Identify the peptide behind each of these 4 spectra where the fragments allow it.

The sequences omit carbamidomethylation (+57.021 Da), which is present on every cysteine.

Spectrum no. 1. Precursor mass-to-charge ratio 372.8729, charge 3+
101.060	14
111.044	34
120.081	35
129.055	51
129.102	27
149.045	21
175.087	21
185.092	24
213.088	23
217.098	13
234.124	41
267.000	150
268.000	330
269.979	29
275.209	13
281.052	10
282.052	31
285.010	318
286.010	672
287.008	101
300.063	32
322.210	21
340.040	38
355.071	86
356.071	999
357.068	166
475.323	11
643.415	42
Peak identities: {"275.209": "y2", "475.323": "y4", "643.415": "y6", "322.210": "y6²⁺", "129.102": "y1-H2O", "234.124": "a2", "120.081": "imm(F)"}
Candidates, best first:
- NFPDPATVKK 70%
- anything else 30%

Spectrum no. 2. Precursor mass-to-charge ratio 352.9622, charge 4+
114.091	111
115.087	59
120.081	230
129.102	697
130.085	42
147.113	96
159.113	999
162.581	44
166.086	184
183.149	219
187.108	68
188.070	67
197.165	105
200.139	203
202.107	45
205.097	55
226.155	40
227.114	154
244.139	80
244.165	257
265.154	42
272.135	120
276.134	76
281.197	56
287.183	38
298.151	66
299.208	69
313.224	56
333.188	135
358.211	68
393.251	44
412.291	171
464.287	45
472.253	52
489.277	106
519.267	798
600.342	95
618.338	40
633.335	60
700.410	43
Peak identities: {"147.113": "y1", "244.165": "y2", "358.211": "y3", "272.135": "b2", "472.253": "b4", "600.342": "b5", "129.102": "y1-H2O", "130.085": "y1-NH3", "226.155": "y2-H2O", "244.139": "a2"}
Candidates, best first:
- RDLSKPIGALNPK 90%
Error: -0.1 ppm; Order not fixed by the main ion series: R1-D2, L3-S4, P6-L10

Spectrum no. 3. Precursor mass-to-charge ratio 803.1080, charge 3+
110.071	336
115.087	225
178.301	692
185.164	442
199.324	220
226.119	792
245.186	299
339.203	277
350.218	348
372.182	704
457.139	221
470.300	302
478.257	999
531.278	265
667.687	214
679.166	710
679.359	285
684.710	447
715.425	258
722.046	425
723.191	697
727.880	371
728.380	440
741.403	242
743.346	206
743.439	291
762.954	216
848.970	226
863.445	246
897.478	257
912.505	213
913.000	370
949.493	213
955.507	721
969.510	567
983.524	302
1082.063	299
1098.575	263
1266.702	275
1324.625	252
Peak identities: {"245.186": "y2", "470.300": "y4", "350.218": "b3", "743.439": "b6", "955.507": "b8", "478.257": "b8²⁺", "727.880": "b13²⁺", "912.505": "b16²⁺", "969.510": "b17²⁺", "1082.063": "b19²⁺", "185.164": "a2", "339.203": "internal PQI", "531.278": "internal HKQH", "110.071": "imm(H)", "728.380": "b13²⁺ iso1", "913.000": "b16²⁺ iso1"}
Candidates, best first:
- VIHKQHPDPDSTVKIQNPQIL 90%
Error: +0.1 ppm; Order not fixed by the main ion series: V1-H3, K4-H6, P7-D8, P9-V13, K14-Q16, P18-Q19

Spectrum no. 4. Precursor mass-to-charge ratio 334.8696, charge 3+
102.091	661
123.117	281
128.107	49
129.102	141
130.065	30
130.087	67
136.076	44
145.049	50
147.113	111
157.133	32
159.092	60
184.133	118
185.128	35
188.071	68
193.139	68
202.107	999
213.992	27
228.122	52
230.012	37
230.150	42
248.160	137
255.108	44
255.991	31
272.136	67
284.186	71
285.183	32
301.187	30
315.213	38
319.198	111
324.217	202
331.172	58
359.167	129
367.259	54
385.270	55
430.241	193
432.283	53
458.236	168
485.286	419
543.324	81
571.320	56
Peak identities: {"147.113": "y1", "248.160": "y2", "319.198": "y3", "432.283": "y4", "272.136": "b2", "359.167": "b3", "458.236": "b4", "571.320": "b5", "129.102": "y1-H2O", "130.087": "y1-NH3", "230.150": "y2-H2O", "301.187": "y3-H2O", "255.108": "b2-NH3", "331.172": "a3", "430.241": "a4", "543.324": "a5"}
Candidates, best first:
- DRSVIIATK 99%
Error: +0.0 ppm; Order not fixed by the main ion series: D1-R2

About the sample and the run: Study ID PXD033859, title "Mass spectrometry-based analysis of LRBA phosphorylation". The analysed material came from Mus musculus. Cleavage enzyme: chymotrypsin. Instrument used: Orbitrap Fusion Lumos.